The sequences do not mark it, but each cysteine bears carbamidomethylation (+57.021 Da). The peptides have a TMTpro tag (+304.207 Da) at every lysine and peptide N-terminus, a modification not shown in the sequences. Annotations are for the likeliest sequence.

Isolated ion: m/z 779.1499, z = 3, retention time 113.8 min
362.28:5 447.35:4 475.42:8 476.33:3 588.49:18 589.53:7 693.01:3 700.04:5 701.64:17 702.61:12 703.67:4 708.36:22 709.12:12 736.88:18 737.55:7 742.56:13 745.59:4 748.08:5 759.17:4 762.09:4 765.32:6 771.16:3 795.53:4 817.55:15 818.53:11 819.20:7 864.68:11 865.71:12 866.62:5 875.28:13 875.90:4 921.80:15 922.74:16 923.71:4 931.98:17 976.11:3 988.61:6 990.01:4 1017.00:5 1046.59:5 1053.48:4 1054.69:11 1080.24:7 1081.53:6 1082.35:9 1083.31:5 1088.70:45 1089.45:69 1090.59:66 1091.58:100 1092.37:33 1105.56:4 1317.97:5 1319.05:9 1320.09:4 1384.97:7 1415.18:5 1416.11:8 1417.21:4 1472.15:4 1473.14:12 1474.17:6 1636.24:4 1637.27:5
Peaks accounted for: {"y10+": 1317.97, "y11++ +P": 708.36, "y12++ +G": 736.88, "b1+ +G": 362.28, "b2+ +I": 475.42, "b3+ +L": 588.49, "b4+ +L": 701.64, "b5+ +Y": 864.68, "b6+ +G": 921.80, "b16++": 1081.53, "y14-H2O++": 865.71, "a2+": 447.35, "b2+ iso1": 476.33, "b3+ iso1": 589.53}
Ranked matches:
1) GILLYGPPGTGKTLIAR, 0.99
Mods: only the fixed ones
Calculated mass: 2334.4284 Da
Mass error: -0.2 ppm
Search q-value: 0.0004
Taxon: Homo sapiens
Precursor neutral mass: 2334.428 Da

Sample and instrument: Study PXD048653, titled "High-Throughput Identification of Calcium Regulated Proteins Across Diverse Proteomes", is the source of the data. The analysed material came from Homo sapiens. Sample conditions: strain: HEK293T; material: cell lysate, soluble fraction after heating; treatment: thermal gradient 42-62 °C (PISA). Digested with trypsin. Acquisition: CID on Orbitrap Eclipse. MS2 resolution: low (0.5 m/z tolerance).